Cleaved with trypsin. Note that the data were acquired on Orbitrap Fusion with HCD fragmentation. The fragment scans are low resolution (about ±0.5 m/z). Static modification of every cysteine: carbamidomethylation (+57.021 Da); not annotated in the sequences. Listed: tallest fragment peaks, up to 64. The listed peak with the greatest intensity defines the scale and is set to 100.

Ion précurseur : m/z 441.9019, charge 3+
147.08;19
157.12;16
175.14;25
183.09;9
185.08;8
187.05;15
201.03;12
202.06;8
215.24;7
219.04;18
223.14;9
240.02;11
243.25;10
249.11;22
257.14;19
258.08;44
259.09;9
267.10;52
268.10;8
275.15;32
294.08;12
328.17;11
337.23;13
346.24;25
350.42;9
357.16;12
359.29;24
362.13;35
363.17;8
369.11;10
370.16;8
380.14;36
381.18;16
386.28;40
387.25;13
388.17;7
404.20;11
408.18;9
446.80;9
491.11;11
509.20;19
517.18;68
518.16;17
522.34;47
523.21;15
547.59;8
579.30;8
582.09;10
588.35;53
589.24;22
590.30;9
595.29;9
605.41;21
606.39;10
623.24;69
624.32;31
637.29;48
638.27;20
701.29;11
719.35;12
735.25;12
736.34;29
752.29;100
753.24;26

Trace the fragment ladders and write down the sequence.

The precursor at m/z 441.9019 with charge 3+ has a neutral mass of 1322.684 Da.

Here is the y series, read from the C-terminus and starting from water plus a proton (19.018):
y1 147.08: +128.06 = K/Q
y2 275.15: +128.07 = K/Q
y3 404.20: +129.05 = E
y4 517.18: +112.98 = L/I
y5 588.35: +71.17 = A
y6 701.29: +112.94 = L/I
End of the y ladder to MH+: 622.40 = a stretch that the mass alone does not identify

b-ion series, N-terminus onward, starting at 1.007 (a proton):
b2 267.10: +266.09 = a mass that would fit E + H
b3 380.14: +113.04 = L/I
b4 509.20: +129.06 = E
b5 623.24: +114.04 = N
b6 736.34: +113.10 = L/I

These steps get as far as <gap 266.09>LENLALE(K/Q)(K/Q), leaving the gaps open. L stands for leucine or isoleucine, which have the same mass.

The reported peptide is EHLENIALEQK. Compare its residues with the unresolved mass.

EH weighs 266.102, for the gap of 266.09.
Whole peptide: calculated 1322.683 Da, measured 1322.684.

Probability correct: 99%
Matched peaks: y1 147.08, b2-H2O 249.11, y2-H2O 257.14, y2-NH3 258.08, b2 267.10, y2 275.15, b3-H2O 362.13, b3-H2O 13C 363.17, b6(2+) 369.11, b3 380.14, y3 404.20, y7(2+) 408.18, b4 509.20, y4 517.18, y4 13C 518.16, y5 588.35, b5 623.24, b5 13C 624.32, y6 701.29, b6 736.34